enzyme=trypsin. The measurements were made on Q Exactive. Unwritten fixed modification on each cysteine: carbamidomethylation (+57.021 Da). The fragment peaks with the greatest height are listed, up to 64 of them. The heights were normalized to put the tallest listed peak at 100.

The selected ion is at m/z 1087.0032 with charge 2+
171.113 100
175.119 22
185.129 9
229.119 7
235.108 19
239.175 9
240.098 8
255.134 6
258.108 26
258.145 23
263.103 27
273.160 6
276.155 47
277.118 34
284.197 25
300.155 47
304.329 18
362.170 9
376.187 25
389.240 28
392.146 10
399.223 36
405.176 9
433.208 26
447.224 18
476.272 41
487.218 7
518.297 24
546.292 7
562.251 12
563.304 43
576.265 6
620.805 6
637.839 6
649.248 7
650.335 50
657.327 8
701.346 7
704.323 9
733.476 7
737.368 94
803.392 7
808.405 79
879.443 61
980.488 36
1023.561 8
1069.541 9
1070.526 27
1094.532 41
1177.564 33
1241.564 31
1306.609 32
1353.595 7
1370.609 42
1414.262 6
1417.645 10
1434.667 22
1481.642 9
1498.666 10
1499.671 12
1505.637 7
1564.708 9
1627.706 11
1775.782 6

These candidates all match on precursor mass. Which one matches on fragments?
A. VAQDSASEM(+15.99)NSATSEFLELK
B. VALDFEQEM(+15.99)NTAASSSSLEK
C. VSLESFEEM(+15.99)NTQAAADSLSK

B fits best.

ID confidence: almost certain, 99%
Ions assigned: b2 171.113 | internal AL 185.129 | internal LD 229.119 | internal DF-CO 235.108 | internal EQ-H2O 240.098 | internal EQ 258.108 | y2-H2O 258.145 | internal DF 263.103 | y2 276.155 | internal FE 277.118 | b3 284.197 | internal ALD 300.155 | internal LDF 376.187 | y3 389.240 | internal DFE 392.146 | b4 399.223 | internal FEQ 405.176 | internal ALDF 447.224 | y4 476.272 | a5 518.297 | b5 546.292 | y5 563.304 | y6 650.335 | b6-H2O 657.327 | y7 737.368 | b7 803.392 | y8 808.405 | y9 879.443 | y10 980.488 | y11 1094.532 | y12-CH4SO 1177.564 | y12 1241.564 | y13-CH4SO 1306.609 | y13-NH3 1353.595 | y13 1370.609 | y14-CH4SO 1434.667 | y14-NH3 1481.642 | y14 1498.666 | y14 isotope 1499.671 | y15 1627.706